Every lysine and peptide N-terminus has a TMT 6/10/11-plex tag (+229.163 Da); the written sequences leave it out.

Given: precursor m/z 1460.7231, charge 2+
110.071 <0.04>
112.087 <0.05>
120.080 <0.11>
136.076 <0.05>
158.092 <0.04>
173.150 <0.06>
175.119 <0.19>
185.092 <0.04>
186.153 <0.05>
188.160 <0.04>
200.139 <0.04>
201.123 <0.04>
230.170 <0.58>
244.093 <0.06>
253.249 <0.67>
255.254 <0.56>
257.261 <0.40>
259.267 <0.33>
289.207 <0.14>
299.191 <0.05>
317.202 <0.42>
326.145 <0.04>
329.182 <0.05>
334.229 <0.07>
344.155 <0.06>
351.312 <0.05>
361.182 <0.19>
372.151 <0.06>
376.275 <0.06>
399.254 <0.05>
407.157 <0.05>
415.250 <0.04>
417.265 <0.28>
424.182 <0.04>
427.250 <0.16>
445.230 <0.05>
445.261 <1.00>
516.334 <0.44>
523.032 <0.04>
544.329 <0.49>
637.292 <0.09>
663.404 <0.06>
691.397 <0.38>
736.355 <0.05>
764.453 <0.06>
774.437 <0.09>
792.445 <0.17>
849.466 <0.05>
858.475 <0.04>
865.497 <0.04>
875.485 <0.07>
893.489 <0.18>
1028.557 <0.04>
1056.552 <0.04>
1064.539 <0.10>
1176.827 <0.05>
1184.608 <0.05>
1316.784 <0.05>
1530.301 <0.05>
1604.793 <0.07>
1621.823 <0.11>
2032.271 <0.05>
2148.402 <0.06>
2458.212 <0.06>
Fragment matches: 175.119: y1, 361.182: y3, 637.292: y5, 736.355: y6, 1064.539: y9, 1621.823: y14, 317.202: b1, 445.261: b2, 544.329: b3, 691.397: b4, 792.445: b5, 893.489: b6, 1056.552: b7, 1184.608: b8, 158.092: y1-NH3, 344.155: y3-NH3, 1604.793: y14-NH3, 427.250: b2-H2O, 774.437: b5-H2O, 875.485: b6-H2O, 289.207: a1, 417.265: a2, 516.334: a3, 663.404: a4, 764.453: a5, 865.497: a6, 1028.557: a7, 201.123: TV internal, 244.093: QD internal, 329.182: SIQ internal, 372.151: QDQ internal, 407.157: YQD internal, 112.087: imm. R-NH3, 120.080: imm. F, 136.076: imm. Y, 230.170: whole tag
Candidate sequences:
- SQVFTTYQDQQTTVSIQVFEGER [fairly high, 90%]
Modifications: only the fixed ones
Calculated mass: 2919.4453 Da
Mass error: -4.7 ppm
Share of listed intensity explained: 66%
Bond coverage: 14 of 22
Precursor neutral mass: 2919.432 Da

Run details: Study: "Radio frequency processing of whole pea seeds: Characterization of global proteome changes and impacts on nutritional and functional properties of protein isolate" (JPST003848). Sampled organism(s): Lathyrus oleraceus subsp. oleraceus. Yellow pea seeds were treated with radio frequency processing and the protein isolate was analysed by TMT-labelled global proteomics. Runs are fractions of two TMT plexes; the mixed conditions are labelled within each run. Sample conditions: material: seed protein isolate. Protease for the digest: trypsin. Data acquired on Q Exactive.